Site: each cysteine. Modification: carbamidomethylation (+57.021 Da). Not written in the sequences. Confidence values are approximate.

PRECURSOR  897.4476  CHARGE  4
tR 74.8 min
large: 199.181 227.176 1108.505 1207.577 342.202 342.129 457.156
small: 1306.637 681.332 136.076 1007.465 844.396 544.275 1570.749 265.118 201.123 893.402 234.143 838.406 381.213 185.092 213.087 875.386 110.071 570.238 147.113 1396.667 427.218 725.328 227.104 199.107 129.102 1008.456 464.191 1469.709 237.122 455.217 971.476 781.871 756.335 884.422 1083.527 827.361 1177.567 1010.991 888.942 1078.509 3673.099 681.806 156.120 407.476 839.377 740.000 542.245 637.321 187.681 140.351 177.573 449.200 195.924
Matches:
- LLDPEDISVDHPDEKSIITYVVTYYHYFSK	probable, 90%
Modified residues: none
Elemental formula: C167H244N36O52
Bond coverage: 14 of 29
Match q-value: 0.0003
Taxon: Homo sapiens
Order not fixed by the main ion series: P4-I18
Ions assigned: imm. H at 110.071, y1-H2O at 129.102, imm. Y at 136.076, y1 at 147.113, internal DP-CO at 185.092, internal PE-CO at 199.107, a2 at 199.181, internal IS at 201.123, internal DP at 213.087, internal PE at 227.104, b2 at 227.176, y2 at 234.143, internal TY-CO at 237.122, internal TY at 265.118, internal DPE at 342.129, b3 at 342.202, y3 at 381.213, internal DPED at 457.156, internal YYH at 464.191, internal PEDIS at 542.245, y4 at 544.275, y5 at 681.332, y6-NH3 at 827.361, y6 at 844.396, y7 at 1007.465, y8 at 1108.505, y9 at 1207.577, y10 at 1306.637, y11 at 1469.709, y12 at 1570.749

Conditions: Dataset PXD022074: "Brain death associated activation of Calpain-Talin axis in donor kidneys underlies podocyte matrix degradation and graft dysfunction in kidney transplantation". Taxonomy: Homo sapiens. Recorded for this sample: run type: fraction series; material: kidney cortex biopsy, pooled; fraction: gel slice 04. Enzymatic digestion was performed using trypsin. The instrument used was Q Exactive HF.